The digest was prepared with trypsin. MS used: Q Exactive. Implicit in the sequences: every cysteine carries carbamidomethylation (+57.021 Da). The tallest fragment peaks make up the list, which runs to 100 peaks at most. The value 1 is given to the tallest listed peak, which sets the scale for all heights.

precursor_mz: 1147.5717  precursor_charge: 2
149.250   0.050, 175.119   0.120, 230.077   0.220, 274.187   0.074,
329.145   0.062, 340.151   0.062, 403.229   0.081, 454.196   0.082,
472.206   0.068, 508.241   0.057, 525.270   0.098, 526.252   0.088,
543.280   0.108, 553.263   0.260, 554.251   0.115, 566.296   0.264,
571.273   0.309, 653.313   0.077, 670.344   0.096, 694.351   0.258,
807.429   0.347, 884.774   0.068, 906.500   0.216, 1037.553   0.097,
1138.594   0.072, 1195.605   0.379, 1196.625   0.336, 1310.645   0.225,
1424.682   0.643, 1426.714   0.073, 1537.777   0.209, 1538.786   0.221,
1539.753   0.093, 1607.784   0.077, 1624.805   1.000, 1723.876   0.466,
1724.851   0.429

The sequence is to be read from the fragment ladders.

With m/z 1147.5717 and charge 2+, the precursor has a neutral mass of 2293.129 Da.

Reading the y ions from the C-terminus, with water plus a proton (19.018) as the start:
y1 175.119: +156.101 = R
y2 274.187: +99.068 = V
y3 403.229: +129.042 = E
y4 566.296: +163.067 = Y
y5 694.351: +128.055 = Q
y6 807.429: +113.078 = L/I
y7 906.500: +99.071 = V
y8 1037.553: +131.053 = M
y9 1138.594: +101.041 = T
y10 1195.605: +57.011 = G
y11 1310.645: +115.040 = D
y12 1424.682: +114.037 = N
y13 1537.777: +113.095 = L/I
y14 1624.805: +87.028 = S
y15 1723.876: +99.071 = V
Mass difference, last y ion to MH+: 570.26 = a gap, left open

b ions, from the N-terminus, starting at a proton (1.007):
b? 472.206: +471.199 = a gap, left open
b? 571.273: +99.067 = V
b? 670.344: +99.071 = V

These steps get as far as (471.199 Da)VVSLNDGTMVLQYEVR, leaving the gaps open. L = Leu or Ile.

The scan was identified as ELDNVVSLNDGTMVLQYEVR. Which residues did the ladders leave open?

471.199 = ELDN (calculated 471.197)
The whole peptide comes to 2293.126 Da, against 2293.129 measured.

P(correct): 99%
Interpreted peaks: 1624.81 y14; 1424.68 y12; 1723.88 y15; 1195.61 y10; 807.43 y6; 571.27 b5; 566.30 y4; 553.26 b5-H2O; 694.35 y5; 1310.65 y11; 1538.79 y13 13C; 230.08 internal DN; 906.50 y7; 1537.78 y13; 175.12 y1; 554.25 b5-NH3; 543.28 a5; 1037.55 y8; 670.34 b6; 454.20 b4-H2O; 403.23 y3; 653.31 b6-NH3; 1607.78 y14-NH3; 274.19 y2; 1138.59 y9; 472.21 b4; 329.15 internal DNV; 340.15 b3-H2O